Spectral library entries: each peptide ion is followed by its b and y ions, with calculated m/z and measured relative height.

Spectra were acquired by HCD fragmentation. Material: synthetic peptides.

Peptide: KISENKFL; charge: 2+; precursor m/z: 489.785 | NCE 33
242.186: 1000 b2
700.399: 1000 b6
737.383: 923 y6
279.170: 769 y2
572.304: 385 b5
850.467: 385 y7
132.102: 308 y1
407.265: 308 y3
424.237: 308 b7^2+
458.261: 308 b4
261.158: 154 y4^2+
329.218: 154 b3
521.308: 154 y4
847.467: 77 b7

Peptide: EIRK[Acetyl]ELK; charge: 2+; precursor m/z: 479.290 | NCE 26
698.383: 1000 b5
414.769: 690 y6^2+
260.197: 660 y2
811.467: 660 b6
147.113: 530 y1
569.341: 70 b4
715.446: 70 y5
349.695: 30 b5^2+
559.345: 30 y4
399.235: 20 b3

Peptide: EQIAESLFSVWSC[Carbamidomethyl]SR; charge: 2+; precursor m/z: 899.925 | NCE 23
695.293: 1000 y5
881.393: 947 y7
1028.462: 895 y8
509.214: 737 y4
258.108: 579 b2
1228.578: 474 y10
371.193: 316 b3
771.388: 263 b7
794.361: 263 y6
1141.546: 263 y9
1357.620: 263 y11
1428.658: 263 y12
422.182: 211 y3
571.272: 211 b5
918.457: 211 b8
442.230: 158 b4
658.304: 158 b6
175.119: 105 y1
262.151: 105 y2
1541.742: 105 y13

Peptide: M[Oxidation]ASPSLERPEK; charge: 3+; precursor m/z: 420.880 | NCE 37
858.468: 1000 y7
771.436: 320 y6
658.352: 220 y5
478.264: 190 y8^2+
147.113: 140 y1
373.208: 140 y3
955.521: 130 y8
529.309: 120 y4
306.112: 40 b3
429.738: 40 y7^2+
386.222: 30 y6^2+
219.080: 20 b2

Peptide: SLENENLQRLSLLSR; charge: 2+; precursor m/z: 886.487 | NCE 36
721.907: 1000 y12^2+
175.119: 970 y1
201.123: 770 b2
600.365: 770 y10^2+
688.435: 490 y6
575.351: 480 y5
262.151: 340 y2
375.235: 270 y3
488.319: 230 y4
330.166: 220 b3
1084.538: 220 b9
573.251: 190 b5
664.886: 130 y11^2+
786.429: 130 y13^2+
444.209: 120 b4
1284.654: 120 b11
543.343: 110 y9^2+
1397.738: 110 b12
800.378: 100 b7
1197.622: 90 b10
1510.822: 90 b13
1597.854: 90 b14
486.801: 70 y8^2+
542.773: 70 b9^2+
687.294: 70 b6
642.831: 50 b11^2+
842.971: 30 y14^2+
422.772: 20 y7^2+
844.536: 20 y7
972.595: 20 y8

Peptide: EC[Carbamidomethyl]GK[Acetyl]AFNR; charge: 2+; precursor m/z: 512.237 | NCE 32
507.267: 1000 y4
734.394: 640 y6
436.230: 430 y3
289.162: 230 y2
175.119: 160 y1
447.716: 120 y7^2+
677.373: 110 y5
290.081: 90 b2
367.701: 60 y6^2+
339.190: 50 y5^2+
894.425: 10 y7

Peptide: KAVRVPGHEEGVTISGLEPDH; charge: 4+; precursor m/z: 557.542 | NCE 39
368.156: 1000 y3
156.077: 890 y1
580.812: 830 b11^2+
630.346: 320 b12^2+
552.301: 290 b10^2+
271.104: 280 y2
487.780: 280 b9^2+
423.259: 210 b8^2+
754.337: 210 y7
680.870: 180 b13^2+
667.305: 160 y6
497.199: 110 y4
554.377: 110 b5
845.510: 110 b8
455.309: 70 b4
387.544: 60 b11^3+
610.283: 50 y5
708.452: 50 b7
974.553: 30 b9
200.139: 20 b2
454.249: 20 b13^3+
809.439: 20 b16^2+
184.582: 10 y3^2+
299.208: 10 b3
305.645: 10 y5^2+
651.430: 10 b6
867.421: 10 y8
1103.596: 10 b10
1160.617: 10 b11

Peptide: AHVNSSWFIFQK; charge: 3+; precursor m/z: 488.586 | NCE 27
682.392: 1000 y5
535.324: 760 y4
422.240: 740 y3
596.279: 410 b6
868.472: 300 y6
782.358: 290 b7
509.247: 210 b5
275.171: 180 y2
308.172: 180 b3
209.103: 170 b2
147.113: 160 y1
929.426: 160 b8
341.700: 120 y5^2+
268.166: 90 y4^2+
391.683: 60 b7^2+
434.739: 60 y6^2+
1042.510: 30 b9
255.127: 20 b5^2+
298.643: 20 b6^2+
465.217: 20 b8^2+

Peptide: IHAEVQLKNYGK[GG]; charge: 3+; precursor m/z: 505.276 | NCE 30
251.150: 1000 b2
261.156: 490 y1
678.357: 330 b6
550.298: 310 b5
791.441: 230 b7
322.187: 210 b3
451.230: 210 b4
627.336: 200 b11^2+
481.241: 170 y3
598.825: 170 b10^2+
723.378: 170 y5
318.177: 150 y2
632.338: 100 y10^2+
836.462: 100 y6
532.298: 80 y8^2+
517.293: 60 b9^2+
595.283: 60 y4
919.536: 60 b8
964.521: 50 y7
226.119: 40 b4^2+
339.682: 40 b6^2+

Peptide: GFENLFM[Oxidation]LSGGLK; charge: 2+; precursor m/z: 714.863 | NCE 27
868.460: 1000 y8
205.097: 440 b2
721.391: 430 y7
461.272: 320 y5
1095.587: 270 y10
574.356: 260 y6
561.267: 220 b5
981.544: 210 y9
374.240: 200 y4
334.140: 120 b3
147.113: 100 y1
448.183: 100 b4
1224.629: 100 y11
317.218: 50 y3
612.818: 50 y11^2+
434.733: 40 y8^2+
260.197: 30 y2
491.276: 30 y9^2+
548.297: 30 y10^2+
708.335: 30 b6
855.371: 20 b7
968.455: 20 b8
686.352: 10 y12^2+

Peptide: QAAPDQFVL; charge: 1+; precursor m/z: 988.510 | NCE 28
718.377: 1000 y6
789.414: 440 y7
857.415: 350 b8
758.347: 320 b7
483.220: 240 b5
611.278: 180 b6

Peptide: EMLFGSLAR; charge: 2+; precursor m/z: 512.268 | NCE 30
503.294: 1000 y5
650.362: 980 y6
763.446: 550 y7
261.090: 360 b2
446.272: 120 y4
374.174: 70 b3
175.119: 50 y1
325.685: 50 y6^2+
359.240: 50 y3
246.156: 40 y2
382.227: 20 y7^2+
894.487: 20 y8

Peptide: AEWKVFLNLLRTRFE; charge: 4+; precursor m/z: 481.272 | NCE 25
574.667: 1000 y13^3+
704.409: 400 y11^2+
654.875: 260 y10^2+
617.681: 200 y14^3+
524.799: 190 y8^2+
581.341: 180 y9^2+
201.087: 160 b2
768.456: 80 y12^2+
512.640: 60 y12^3+
467.777: 30 y7^2+
614.330: 30 b5
761.398: 30 b6
411.235: 20 y6^2+
436.919: 20 y10^3+
387.166: 10 b3

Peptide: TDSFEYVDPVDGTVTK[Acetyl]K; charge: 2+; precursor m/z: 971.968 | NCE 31
986.552: 1000 y9
1101.579: 640 y10
675.404: 330 y6
1200.647: 280 y11
418.266: 240 y3
1363.710: 220 y12
790.430: 180 y7
304.114: 160 b3
580.225: 130 b5
217.082: 110 b2
317.218: 110 y2
743.288: 100 b6
1492.753: 90 y13
517.334: 80 y4
618.382: 50 y5
551.293: 40 y10^2+
889.499: 40 y8
147.113: 20 y1
451.182: 20 b4
957.384: 20 b8